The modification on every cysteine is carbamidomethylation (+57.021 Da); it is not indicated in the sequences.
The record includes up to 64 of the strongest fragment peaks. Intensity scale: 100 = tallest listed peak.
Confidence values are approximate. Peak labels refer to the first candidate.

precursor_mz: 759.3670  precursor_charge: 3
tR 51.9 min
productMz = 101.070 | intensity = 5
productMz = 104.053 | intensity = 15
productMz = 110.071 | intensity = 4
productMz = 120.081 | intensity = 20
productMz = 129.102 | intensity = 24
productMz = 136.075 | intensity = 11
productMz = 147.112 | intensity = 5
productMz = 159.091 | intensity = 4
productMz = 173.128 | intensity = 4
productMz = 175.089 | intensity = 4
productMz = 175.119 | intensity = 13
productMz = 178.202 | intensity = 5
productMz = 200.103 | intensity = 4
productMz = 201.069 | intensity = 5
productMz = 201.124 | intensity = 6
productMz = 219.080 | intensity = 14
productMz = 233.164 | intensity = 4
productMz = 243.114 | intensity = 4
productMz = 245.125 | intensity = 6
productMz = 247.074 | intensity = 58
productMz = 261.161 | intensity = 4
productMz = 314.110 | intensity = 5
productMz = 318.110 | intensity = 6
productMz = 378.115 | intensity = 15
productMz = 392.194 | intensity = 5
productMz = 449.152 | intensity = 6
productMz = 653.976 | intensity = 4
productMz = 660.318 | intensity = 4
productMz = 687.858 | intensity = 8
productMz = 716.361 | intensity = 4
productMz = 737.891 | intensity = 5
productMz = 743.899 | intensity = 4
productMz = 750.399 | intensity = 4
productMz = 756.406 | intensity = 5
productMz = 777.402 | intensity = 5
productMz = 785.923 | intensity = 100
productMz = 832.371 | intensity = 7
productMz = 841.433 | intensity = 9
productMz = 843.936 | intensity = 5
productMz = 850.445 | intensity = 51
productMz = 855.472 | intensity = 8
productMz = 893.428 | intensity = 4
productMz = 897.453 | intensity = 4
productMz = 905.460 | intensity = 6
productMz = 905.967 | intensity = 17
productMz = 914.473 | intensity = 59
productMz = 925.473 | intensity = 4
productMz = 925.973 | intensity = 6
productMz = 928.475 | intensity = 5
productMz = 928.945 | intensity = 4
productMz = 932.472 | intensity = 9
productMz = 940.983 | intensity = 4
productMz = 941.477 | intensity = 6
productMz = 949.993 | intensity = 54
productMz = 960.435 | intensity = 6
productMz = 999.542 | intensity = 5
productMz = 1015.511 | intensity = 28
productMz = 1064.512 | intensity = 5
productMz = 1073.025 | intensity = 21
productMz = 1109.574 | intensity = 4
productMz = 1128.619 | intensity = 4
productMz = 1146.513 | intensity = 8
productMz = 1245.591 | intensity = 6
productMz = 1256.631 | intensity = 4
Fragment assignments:
ion	m/z
y1 +R	175.119
y6	756.406
y7 +V	855.472
y11++	687.858
y13++ +PV	785.923
y14++ +E	850.445
y15++ +Q	914.473
y16++ +A	949.993
y17++ +M	1015.511
y18++ +D	1073.025
b2 +MD	247.074
b3 +M	378.115
b4 +A	449.152
y2-NH3	245.125
y3-NH3	392.194
y9-NH3	1109.574
y10-NH3	1256.631
y13-NH3++	777.402
y14-H2O++	841.433
y15-H2O++	905.460
y15-NH3++	905.967
y16-H2O++	940.983
y16-NH3++	941.477
y18-NH3++	1064.512
a2	219.080
internal VT-CO	173.128
internal AQ	200.103
internal VT	201.124
internal DMA	318.110
Q immonium	101.070
M immonium	104.053
F immonium	120.081
Y immonium	136.075
ID: MDMAQEPVTFRDVAIYFSR, probability 0.99
Modifications: none; Cleavages seen: 10 of 18; Order not shown by the fragments: P7-V8, T9-D12, A14-S18

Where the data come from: Sample conditions: run type: standard. The peptide ions were fragmented by HCD. No biological sample was used; the peptides were synthesised.